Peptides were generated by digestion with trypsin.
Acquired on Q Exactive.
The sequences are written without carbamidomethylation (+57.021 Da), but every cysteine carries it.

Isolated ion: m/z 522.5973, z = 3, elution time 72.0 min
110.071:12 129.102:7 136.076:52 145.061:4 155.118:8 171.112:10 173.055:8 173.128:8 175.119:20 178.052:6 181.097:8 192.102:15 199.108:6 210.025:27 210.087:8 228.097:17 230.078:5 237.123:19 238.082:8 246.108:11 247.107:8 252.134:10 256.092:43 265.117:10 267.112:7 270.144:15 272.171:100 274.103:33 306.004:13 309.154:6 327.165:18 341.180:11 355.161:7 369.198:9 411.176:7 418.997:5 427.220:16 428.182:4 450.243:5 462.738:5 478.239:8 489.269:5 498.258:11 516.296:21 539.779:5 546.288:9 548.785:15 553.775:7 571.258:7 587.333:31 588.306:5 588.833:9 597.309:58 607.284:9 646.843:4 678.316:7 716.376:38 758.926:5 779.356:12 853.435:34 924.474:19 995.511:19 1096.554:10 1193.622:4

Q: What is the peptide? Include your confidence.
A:
  DGTVPTAAHEAPLMR (secure, 99%)

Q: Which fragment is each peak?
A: y1 175.12; y4 516.30; y5 587.33; y6 716.38; y7 853.44; y7²⁺ 427.22; y8 924.47; y8²⁺ 462.74; y9 995.51; y9²⁺ 498.26; y10 1096.55; y10²⁺ 548.79; y11²⁺ 597.31; y12²⁺ 646.84; b2 173.06; b3 274.10; y10-H2O²⁺ 539.78; y11-H2O²⁺ 588.31; b3-H2O 256.09; b4-H2O 355.16; a2 145.06; a3 246.11; internal-PT-CO 171.11; internal-PT-H2O 181.10; internal-PT 199.11; internal-PTA-H2O 252.13; internal-PTA 270.14; internal-PTAA 341.18; internal-PTAAH 478.24; internal-PTAAHE 607.28; Imm-H 110.07